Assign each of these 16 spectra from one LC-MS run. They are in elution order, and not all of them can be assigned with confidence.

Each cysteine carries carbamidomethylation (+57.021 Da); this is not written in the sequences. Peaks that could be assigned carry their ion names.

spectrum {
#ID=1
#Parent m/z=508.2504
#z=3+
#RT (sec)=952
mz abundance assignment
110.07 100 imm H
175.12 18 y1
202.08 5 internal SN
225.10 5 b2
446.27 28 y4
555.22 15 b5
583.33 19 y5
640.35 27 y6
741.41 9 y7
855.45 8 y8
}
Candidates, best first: {"HSNTDLNTGHGTIR": 0.99}
Theoretical neutral mass: 1521.7284 Da

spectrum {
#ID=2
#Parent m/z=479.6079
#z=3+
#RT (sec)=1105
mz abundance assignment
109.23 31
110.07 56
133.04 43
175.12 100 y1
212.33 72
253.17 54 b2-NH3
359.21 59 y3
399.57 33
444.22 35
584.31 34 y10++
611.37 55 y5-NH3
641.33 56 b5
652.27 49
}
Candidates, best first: {"LRQENPALRPSR": 0.90}
Theoretical neutral mass: 1435.8008 Da

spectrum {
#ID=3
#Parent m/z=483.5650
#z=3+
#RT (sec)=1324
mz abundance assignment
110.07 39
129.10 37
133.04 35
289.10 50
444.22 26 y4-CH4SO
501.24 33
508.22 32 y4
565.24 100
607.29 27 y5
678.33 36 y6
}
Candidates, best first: {"GAKEAADGAAVDAM(ox)R": 0.60, "something else": 0.40}

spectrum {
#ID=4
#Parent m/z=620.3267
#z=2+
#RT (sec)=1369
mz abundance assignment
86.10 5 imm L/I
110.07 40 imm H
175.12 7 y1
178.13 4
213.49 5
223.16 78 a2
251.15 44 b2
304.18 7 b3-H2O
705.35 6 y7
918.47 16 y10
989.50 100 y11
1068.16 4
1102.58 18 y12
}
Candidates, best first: {"HIAGGVGVGESTR": 0.90}
Theoretical neutral mass: 1238.6367 Da

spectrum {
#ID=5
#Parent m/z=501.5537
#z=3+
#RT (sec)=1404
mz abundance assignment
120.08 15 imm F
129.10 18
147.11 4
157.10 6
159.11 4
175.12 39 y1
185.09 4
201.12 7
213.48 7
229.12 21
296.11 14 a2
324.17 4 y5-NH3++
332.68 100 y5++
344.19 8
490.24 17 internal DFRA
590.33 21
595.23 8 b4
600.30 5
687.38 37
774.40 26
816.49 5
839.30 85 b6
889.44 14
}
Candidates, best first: {"CYRDEDFRADR": 0.90}
Theoretical neutral mass: 1501.6368 Da

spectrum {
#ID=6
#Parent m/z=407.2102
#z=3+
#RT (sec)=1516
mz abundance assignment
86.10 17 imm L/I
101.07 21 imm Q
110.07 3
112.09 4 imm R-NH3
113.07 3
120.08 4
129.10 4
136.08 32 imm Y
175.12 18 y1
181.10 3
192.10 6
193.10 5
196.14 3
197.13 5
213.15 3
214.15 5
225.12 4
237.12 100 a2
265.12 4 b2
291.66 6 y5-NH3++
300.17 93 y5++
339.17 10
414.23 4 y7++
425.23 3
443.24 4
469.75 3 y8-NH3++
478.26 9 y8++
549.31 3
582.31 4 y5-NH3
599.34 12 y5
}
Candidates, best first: {"TYQLDPGNRR": 0.90}
Theoretical neutral mass: 1218.6105 Da

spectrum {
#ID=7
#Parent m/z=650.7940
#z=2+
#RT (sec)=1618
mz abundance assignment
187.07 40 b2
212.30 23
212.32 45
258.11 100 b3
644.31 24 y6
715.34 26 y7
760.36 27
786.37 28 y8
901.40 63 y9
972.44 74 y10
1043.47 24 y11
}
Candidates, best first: {"ADAAADAAEDAGPR": 0.99}
Theoretical neutral mass: 1299.5691 Da

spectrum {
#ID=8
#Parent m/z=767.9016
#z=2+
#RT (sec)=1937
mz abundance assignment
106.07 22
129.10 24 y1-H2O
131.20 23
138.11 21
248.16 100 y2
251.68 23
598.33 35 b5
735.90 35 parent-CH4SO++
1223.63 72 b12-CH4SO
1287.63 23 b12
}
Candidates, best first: {"ALREQLGTGM(ox)VDTK": 0.60, "something else": 0.40}

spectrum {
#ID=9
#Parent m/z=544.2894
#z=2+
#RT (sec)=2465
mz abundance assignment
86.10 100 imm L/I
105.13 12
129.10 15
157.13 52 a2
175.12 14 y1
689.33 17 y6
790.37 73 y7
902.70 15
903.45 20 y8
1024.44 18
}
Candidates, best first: {"ALITNDAVDR": 0.90}
Theoretical neutral mass: 1086.5669 Da

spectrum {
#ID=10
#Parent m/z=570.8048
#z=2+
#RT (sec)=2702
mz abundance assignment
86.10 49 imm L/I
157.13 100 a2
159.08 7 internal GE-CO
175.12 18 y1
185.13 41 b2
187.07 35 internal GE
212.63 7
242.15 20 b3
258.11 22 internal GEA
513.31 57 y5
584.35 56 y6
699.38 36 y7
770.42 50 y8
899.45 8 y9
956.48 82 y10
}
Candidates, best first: {"ALGEADAPGALR": 0.99}
Theoretical neutral mass: 1139.5935 Da

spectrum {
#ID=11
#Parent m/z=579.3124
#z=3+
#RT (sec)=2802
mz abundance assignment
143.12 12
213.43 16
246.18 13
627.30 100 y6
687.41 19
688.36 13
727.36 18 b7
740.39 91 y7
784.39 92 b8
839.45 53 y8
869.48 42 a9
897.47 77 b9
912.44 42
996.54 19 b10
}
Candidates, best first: {"LRDAGVDGIVLSNHGGR": 0.90}
Theoretical neutral mass: 1734.9125 Da

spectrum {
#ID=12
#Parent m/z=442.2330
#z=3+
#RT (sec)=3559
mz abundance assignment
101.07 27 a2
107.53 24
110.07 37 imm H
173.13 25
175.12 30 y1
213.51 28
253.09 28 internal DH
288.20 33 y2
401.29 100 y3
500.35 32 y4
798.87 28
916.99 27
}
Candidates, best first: {"GADHDVETVLLR": 0.90}
Theoretical neutral mass: 1323.6783 Da

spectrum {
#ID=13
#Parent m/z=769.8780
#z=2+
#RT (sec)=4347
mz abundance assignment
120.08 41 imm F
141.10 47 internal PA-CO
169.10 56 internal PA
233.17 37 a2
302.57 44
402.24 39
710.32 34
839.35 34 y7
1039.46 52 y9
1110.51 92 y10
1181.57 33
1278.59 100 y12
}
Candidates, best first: {"FIPAASLEEEGYGR": 0.90}
Theoretical neutral mass: 1537.7413 Da

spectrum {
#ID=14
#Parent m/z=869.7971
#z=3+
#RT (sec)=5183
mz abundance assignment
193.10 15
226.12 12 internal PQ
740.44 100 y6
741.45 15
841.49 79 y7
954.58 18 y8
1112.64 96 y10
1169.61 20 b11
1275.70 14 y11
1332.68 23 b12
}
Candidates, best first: {"NTVNRPM(ox)IGLGYYGTITPQVIQR": 0.90}
Theoretical neutral mass: 2606.3639 Da

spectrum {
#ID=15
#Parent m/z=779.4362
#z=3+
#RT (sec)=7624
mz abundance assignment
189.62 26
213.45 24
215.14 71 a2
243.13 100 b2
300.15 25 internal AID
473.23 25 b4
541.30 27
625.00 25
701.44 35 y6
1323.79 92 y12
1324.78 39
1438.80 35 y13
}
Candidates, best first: {"LEETIGAAIDPEGLLIGIVEKR": 0.60, "something else": 0.40}

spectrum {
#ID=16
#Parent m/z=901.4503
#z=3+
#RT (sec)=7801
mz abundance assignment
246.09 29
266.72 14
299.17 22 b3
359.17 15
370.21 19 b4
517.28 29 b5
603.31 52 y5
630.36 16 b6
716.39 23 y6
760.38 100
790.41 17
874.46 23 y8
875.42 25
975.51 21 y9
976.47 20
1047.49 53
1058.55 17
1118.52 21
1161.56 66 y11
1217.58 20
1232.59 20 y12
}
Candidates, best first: {"AVQAFIPIDSDAELADATSALGEELR": 0.90}
Theoretical neutral mass: 2701.3447 Da

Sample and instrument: Organism(s): Microbacterium sp. Sample details: strain: Viu2A. For digestion, trypsin was used. Tandem mass spectra were obtained on Q Exactive HF.